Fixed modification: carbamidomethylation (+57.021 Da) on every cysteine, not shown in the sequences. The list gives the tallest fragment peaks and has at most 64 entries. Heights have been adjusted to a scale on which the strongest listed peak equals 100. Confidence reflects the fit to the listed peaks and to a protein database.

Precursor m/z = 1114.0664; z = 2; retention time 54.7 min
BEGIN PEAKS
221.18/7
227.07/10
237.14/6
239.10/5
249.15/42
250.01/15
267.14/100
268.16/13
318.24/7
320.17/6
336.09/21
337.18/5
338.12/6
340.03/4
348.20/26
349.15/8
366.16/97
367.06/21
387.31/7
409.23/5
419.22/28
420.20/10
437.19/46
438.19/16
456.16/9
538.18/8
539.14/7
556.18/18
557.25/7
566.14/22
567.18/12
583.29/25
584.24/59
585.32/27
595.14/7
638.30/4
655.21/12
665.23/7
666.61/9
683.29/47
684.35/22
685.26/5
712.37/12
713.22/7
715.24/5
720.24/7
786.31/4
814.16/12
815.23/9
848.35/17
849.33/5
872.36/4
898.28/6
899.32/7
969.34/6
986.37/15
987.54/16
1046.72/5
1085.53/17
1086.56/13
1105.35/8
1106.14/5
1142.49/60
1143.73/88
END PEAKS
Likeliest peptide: EHVAFVMGDVPFGEEPVLVR [confident]
Modifications: none
Elemental formula: C102H155N25O29S
Theoretical neutral mass: 2226.1143 Da
Precursor error: +1.8 ppm
Bonds covered: 10 of 19
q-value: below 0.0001
Organism: Bacillus subtilis
Residues the ladder does not order: E1-H2, M7-D9, P11-E14, P16-V17, L18-R20
Marked peaks: 239.10 -> a2; 249.15 -> b2-H2O; 267.14 -> b2; 338.12 -> a3; 348.20 -> b3-H2O; 366.16 -> b3; 367.06 -> b3 M+1; 387.31 -> y3; 409.23 -> a4; 419.22 -> b4-H2O; 420.20 -> b4-H2O M+1; 437.19 -> b4; 438.19 -> b4 M+1; 556.18 -> a5; 566.14 -> b5-H2O; 583.29 -> y5; 584.24 -> b5; 585.32 -> b5 M+1; 683.29 -> b6; 684.35 -> b6 M+1; 712.37 -> y6; 713.22 -> y6 M+1; 786.31 -> a7; 969.34 -> b9-NH3; 986.37 -> b9; 1085.53 -> b10; 1086.56 -> b10 M+1; 1105.35 -> p-H2O^2+; 1142.49 -> y10

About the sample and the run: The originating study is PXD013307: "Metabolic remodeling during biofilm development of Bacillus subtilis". The biological source of the sample is Bacillus subtilis subsp. subtilis NCIB 3610 = ATCC 6051 = DSM 10. Protease: trypsin. These are HCD spectra. Fragment masses are of low resolution, good to about 0.5 m/z.